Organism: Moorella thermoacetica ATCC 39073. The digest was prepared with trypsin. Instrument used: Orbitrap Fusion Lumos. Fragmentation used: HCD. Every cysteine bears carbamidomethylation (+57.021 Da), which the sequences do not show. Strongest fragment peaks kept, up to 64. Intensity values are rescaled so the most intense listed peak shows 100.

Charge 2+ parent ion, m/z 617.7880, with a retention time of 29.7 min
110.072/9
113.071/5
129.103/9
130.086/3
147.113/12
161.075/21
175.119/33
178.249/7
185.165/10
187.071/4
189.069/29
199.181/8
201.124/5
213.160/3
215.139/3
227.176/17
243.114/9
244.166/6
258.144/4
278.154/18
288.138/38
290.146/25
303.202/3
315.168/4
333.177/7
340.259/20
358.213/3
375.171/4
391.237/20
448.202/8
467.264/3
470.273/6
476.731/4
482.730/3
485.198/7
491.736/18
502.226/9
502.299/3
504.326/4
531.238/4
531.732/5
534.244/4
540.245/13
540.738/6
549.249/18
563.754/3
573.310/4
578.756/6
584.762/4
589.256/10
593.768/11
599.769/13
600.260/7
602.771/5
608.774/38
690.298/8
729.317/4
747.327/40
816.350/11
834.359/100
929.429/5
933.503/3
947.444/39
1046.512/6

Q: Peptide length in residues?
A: 12 residues in total.

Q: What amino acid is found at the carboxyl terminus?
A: Arginine, R.

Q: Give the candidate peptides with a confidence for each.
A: GMVISGTSPDDR
Estimated probability: 99%

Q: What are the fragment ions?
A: 834.359 is y8, 747.327 is y7, 947.444 is y9, 288.138 is b3, 175.119 is y1, 189.069 is b2, 290.146 is y2, 161.075 is a2, 816.350 is y8-18, 185.165 is int. VI-28, 589.256 is y5, 502.226 is y4, 485.198 is y4-17, 1046.512 is y10, 201.124 is int. IS, 929.429 is y9-18, 258.144 is int. ISG, 729.317 is y7-18, 213.160 is int. VI

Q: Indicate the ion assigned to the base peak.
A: The ion at m/z 834.359 is y8, corresponding to the last 8 residues (SGTSPDDR), charge 1+.

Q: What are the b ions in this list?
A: b2 and b3.

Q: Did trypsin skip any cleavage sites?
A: The peptide contains none.